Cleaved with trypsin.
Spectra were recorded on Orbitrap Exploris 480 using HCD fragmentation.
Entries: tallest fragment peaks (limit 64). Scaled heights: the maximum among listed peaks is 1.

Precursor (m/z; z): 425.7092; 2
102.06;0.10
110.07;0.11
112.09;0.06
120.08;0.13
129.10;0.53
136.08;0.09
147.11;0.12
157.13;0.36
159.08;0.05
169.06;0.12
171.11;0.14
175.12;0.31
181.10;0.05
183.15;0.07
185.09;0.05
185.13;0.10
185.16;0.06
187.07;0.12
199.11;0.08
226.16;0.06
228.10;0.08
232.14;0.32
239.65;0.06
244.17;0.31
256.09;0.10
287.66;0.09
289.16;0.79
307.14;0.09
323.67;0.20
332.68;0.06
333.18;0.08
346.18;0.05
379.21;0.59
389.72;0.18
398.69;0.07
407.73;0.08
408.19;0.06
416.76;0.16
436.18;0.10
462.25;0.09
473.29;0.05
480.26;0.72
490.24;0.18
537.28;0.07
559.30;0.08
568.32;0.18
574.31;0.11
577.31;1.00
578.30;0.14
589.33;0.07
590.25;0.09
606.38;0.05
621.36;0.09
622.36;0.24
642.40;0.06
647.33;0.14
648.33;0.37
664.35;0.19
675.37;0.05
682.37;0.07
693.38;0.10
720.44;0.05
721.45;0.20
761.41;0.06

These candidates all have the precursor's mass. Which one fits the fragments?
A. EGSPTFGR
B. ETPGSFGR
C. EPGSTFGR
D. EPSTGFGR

A; EGSPTFGR.

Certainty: 0.99
Ion assignments:
175.12 → y1+
232.14 → y2+
379.21 → y3+
480.26 → y4+
577.31 → y5+
289.16 → y5++
664.35 → y6+
332.68 → y6++
187.07 → b2+
559.30 → y5-H2O+
323.67 → y6-H2O++
169.06 → b2-H2O+
256.09 → b3-H2O+
102.06 → a1+
159.08 → a2+
171.11 → internal PT-CO
181.10 → internal PT-H2O
185.09 → internal SP
199.11 → internal PT
112.09 → R-NH3 immonium
120.08 → F immonium